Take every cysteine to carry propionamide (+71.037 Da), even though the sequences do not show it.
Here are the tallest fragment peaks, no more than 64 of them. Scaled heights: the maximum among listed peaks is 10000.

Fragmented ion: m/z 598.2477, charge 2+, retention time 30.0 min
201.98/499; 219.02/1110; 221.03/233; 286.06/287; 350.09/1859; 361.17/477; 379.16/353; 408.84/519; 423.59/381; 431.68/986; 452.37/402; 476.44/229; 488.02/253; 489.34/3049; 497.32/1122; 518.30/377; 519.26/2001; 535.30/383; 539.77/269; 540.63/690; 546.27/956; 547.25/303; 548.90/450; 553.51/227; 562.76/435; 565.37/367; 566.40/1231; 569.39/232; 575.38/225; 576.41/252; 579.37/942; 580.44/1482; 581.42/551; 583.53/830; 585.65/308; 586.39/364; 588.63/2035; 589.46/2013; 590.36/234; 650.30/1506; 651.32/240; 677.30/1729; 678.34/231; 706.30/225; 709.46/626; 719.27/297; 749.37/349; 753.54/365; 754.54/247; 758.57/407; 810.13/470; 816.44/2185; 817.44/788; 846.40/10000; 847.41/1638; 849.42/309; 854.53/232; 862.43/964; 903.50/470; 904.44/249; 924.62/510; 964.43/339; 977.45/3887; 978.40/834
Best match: AM[+15.9949]MPVMGDDGR (99%)
Mods: oxidation on M2
Theoretical neutral mass: 1194.4832 Da
Mass error: -1.9 ppm
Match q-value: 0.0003
Order taken from the database: G7-D8, G10-R11
Labelled peaks:
* 519.26 = y5
* 650.30 = y6
* 749.37 = y7
* 846.40 = y8
* 977.45 = y9
* 489.34 = y9²⁺
* 562.76 = y10²⁺
* 219.02 = b2
* 350.09 = b3
* 546.27 = b5
* 677.30 = b6
* 849.42 = b8
* 964.43 = b9
* 518.30 = a5
* 706.30 = a7
* 547.25 = b5 13C
* 651.32 = y6 13C
* 678.34 = b6 13C
* 847.41 = y8 13C
* 978.40 = y9 13C

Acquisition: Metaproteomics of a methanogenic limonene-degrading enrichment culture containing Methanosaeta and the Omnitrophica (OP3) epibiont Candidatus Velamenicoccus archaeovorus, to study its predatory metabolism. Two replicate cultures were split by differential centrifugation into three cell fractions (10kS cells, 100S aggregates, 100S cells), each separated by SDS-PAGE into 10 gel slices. Sample details: run type: fraction series; organism: Methanosaeta and Candidatus Velamenicoccus archaeovorus (enrichment culture); material: cells; medium: methanogenic medium with limonene as carbon source; extract: 10 000 S pellet (10kS cells); fraction: gel slice 10. The protein sample was treated with trypsin for digestion. Instrument: LTQ Orbitrap Velos, CID. Low-resolution MS/MS; allow 0.5 m/z on fragment masses.